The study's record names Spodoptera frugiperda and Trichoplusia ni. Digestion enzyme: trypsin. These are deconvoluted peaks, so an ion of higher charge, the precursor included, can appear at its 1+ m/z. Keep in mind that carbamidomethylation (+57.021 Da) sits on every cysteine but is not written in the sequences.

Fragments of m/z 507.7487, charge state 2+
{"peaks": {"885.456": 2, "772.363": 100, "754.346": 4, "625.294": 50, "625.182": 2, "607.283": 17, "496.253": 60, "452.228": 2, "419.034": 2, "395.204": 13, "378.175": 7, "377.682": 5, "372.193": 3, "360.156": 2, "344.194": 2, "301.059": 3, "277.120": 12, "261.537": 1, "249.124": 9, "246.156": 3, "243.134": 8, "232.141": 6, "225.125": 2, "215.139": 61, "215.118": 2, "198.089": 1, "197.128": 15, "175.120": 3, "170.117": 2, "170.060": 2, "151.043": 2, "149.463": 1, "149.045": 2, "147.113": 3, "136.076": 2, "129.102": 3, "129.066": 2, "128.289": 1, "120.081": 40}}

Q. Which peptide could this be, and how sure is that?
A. EIFETYGR (prob. 0.99)

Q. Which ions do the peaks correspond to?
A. 175.12 -> y1 | 232.14 -> y2 | 395.20 -> y3 | 496.25 -> y4 | 625.29 -> y5 | 772.36 -> y6 | 243.13 -> b2 | 378.18 -> y3-NH3 | 607.28 -> y5-H2O | 754.35 -> y6-H2O | 377.68 -> y6-H2O²⁺ | 225.13 -> b2-H2O | 372.19 -> b3-H2O | 215.14 -> a2 | 249.12 -> internal-FE-CO | 277.12 -> internal-FE | 120.08 -> imm F | 136.08 -> imm Y

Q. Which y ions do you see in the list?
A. y1, y2, y3, y4, y5 and y6.

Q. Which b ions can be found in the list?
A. b2.